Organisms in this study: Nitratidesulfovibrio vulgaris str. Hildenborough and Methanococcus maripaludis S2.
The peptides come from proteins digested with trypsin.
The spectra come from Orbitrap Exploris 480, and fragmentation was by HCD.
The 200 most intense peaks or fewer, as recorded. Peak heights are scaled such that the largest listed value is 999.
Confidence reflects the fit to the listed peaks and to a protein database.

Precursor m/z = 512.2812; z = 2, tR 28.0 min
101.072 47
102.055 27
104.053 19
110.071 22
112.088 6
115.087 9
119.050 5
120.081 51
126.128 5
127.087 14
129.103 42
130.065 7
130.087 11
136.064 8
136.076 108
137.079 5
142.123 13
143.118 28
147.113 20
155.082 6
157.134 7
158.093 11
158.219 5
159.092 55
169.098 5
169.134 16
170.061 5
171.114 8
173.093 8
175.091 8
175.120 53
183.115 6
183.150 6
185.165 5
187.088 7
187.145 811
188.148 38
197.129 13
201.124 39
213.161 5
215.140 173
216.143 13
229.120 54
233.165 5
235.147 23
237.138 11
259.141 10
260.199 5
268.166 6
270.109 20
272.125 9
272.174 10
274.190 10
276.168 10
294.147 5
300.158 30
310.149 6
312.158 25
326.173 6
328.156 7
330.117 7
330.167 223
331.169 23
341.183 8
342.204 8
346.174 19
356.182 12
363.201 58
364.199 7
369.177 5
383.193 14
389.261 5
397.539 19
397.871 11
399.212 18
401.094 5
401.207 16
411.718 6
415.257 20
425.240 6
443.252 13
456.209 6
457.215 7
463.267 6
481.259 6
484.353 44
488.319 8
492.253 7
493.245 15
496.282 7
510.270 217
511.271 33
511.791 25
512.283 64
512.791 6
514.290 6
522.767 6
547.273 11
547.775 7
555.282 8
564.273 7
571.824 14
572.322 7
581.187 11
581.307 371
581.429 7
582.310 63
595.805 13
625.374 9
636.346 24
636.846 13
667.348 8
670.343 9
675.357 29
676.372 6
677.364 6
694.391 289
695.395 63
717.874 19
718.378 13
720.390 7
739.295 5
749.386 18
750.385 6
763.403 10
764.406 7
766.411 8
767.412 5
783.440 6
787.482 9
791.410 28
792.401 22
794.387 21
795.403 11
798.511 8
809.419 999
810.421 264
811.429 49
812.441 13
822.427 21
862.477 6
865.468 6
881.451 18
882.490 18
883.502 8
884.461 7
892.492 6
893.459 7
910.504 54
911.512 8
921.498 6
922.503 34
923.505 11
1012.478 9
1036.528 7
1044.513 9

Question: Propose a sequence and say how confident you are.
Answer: TLDLAFSTR, 99%

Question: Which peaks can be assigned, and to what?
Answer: immonium R-NH3 = 112.088; immonium F = 120.081; y1-NH3 = 158.093; y1 = 175.120; a2 = 187.145; a2 isotope = 188.148; b2-H2O = 197.129; internal LD-CO = 201.124; b2 = 215.140; b2 isotope = 216.143; internal LD = 229.120; y2-NH3 = 259.141; y2 = 276.168; internal DLA = 300.158; b3-H2O = 312.158; b3 = 330.167; b3 isotope = 331.169; internal LDL = 342.204; y3-NH3 = 346.174; y3 = 363.201; a4 = 415.257; b4-H2O = 425.240; b4 = 443.252; y4-H2O = 492.253; y4-NH3 = 493.245; b5-H2O = 496.282; y4 = 510.270; y4 isotope = 511.271; prec++ = 512.283; b5 = 514.290; y5 = 581.307; y5 isotope = 582.310; y6-NH3 = 677.364; y6 = 694.391; y6 isotope = 695.395; y7-H2O = 791.410; y7 = 809.419; y7 isotope = 810.421; y7 2nd isotope = 811.429; y8 = 922.503; y8 isotope = 923.505

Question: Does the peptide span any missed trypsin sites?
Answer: No.

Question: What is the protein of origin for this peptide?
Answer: M18 family aminopeptidase (DVU_2884, Q727H1, Nitratidesulfovibrio vulgaris), residues 2 to 10.

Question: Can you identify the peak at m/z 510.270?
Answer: The ion y4 accounts for m/z 510.270: the last 4 residues (FSTR), charge 1+.

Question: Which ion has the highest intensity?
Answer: That's y7 at m/z 809.419, in other words the last 7 residues (DLAFSTR), charge 1+.